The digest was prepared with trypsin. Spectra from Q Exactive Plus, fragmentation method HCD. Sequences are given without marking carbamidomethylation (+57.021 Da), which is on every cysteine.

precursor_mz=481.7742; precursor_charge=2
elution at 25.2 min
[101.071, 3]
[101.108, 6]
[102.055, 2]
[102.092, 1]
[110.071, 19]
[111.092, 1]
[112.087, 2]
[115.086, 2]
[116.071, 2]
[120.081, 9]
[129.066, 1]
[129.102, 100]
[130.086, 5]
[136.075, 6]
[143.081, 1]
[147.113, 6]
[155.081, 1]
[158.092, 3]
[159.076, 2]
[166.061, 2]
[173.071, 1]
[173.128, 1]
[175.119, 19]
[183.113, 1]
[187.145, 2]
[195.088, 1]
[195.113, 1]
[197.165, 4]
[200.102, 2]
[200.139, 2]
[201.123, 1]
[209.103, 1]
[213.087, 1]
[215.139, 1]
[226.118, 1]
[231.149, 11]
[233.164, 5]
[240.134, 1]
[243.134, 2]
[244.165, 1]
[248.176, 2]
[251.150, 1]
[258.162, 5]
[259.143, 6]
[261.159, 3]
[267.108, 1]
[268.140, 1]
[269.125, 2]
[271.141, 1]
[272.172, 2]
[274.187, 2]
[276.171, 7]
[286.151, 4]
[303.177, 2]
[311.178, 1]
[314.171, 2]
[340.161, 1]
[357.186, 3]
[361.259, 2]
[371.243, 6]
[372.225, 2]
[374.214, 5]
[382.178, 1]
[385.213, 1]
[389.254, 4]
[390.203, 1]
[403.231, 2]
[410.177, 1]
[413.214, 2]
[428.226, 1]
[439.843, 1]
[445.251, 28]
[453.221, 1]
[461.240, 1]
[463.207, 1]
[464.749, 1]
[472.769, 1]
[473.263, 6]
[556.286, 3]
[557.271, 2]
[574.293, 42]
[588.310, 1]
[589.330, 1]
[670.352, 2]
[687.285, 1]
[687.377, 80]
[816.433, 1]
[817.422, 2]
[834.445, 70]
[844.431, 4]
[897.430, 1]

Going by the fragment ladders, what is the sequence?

At charge 2+, a precursor m/z of 481.7742 gives a neutral mass of 961.534 Da.

For the y series, read from the C-terminus and start from water plus a proton (19.018):
y1 175.119: +156.101 = R
y2 303.177: +128.058 = Q
y3 374.214: +71.037 = A
y4 445.251: +71.037 = A
y5 574.293: +129.042 = E
y6 687.377: +113.084 = L/I
y7 834.445: +147.068 = F
What is left from the last y ion to MH+: 128.10 = K

b ions in order from the N-terminus, measured from a proton (1.007):
b2 276.171: +275.164 = a gap that could be F + K
b3 389.254: +113.083 = L/I
b5 589.330: +200.076 = a gap that could be A + E
Last b -> MH+ - H2O (whole peptide): 355.20 = a gap, left open

This spectrum was matched to KFIEAAQR, which has a computed mass of 961.535 Da. The mass differences alone cannot distinguish L from I.

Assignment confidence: 0.99
Explained peaks: 101.071 (imm Q) | 101.108 (a1) | 102.055 (imm E) | 112.087 (imm R-NH3) | 115.086 (AA-CO internal) | 120.081 (imm F) | 143.081 (AA internal) | 158.092 (y1-NH3) | 175.119 (y1) | 200.102 (AQ internal) | 215.139 (IE-CO internal) | 233.164 (FI-CO internal) | 243.134 (IE internal) | 248.176 (a2) | 258.162 (b2-H2O) | 259.143 (b2-NH3) | 261.159 (FI internal) | 271.141 (AAQ internal) | 276.171 (b2) | 286.151 (y2-NH3) | 303.177 (y2) | 314.171 (IEA internal) | 357.186 (y3-NH3) | 361.259 (a3) | 371.243 (b3-H2O) | 372.225 (b3-NH3) | 374.214 (y3) | 389.254 (b3) | 390.203 (FIE internal) | 428.226 (y4-NH3) | 445.251 (y4) | 461.240 (FIEA internal) | 472.769 (precursor-H2O^2) | 473.263 (precursor-NH3^2) | 556.286 (y5-H2O) | 557.271 (y5-NH3) | 574.293 (y5) | 589.330 (b5) | 670.352 (y6-NH3) | 687.377 (y6) | 816.433 (y7-H2O) | 817.422 (y7-NH3) | 834.445 (y7)